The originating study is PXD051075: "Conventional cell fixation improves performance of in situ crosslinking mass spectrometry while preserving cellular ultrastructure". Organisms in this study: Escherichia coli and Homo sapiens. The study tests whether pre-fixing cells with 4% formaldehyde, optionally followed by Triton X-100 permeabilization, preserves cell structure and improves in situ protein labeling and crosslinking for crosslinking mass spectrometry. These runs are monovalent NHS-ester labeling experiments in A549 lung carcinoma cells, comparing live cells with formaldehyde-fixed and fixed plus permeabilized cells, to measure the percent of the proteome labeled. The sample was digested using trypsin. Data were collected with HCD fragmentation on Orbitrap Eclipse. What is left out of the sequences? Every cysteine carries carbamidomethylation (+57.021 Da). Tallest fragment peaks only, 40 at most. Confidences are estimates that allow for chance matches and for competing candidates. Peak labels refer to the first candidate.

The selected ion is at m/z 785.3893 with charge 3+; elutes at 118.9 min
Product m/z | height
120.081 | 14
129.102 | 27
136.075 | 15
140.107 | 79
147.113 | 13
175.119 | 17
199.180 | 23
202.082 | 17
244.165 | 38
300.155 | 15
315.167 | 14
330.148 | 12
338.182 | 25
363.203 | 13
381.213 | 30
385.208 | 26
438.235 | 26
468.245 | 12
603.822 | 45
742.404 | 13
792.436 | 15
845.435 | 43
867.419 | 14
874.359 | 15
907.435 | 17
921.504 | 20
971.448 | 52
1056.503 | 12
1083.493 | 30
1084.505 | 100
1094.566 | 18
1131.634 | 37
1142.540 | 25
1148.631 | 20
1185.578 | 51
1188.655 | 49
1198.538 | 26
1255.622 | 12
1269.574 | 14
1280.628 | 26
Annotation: 845.435 -> y16^2+, 244.165 -> y2, 129.102 -> y1-H2O, 1280.628 -> y12, 1094.566 -> y10, 120.081 -> imm. F, 147.113 -> y1, 330.148 -> b3
Sequence: MPTFSTPGAK(prop)GEGPDVHMTLPK (very low)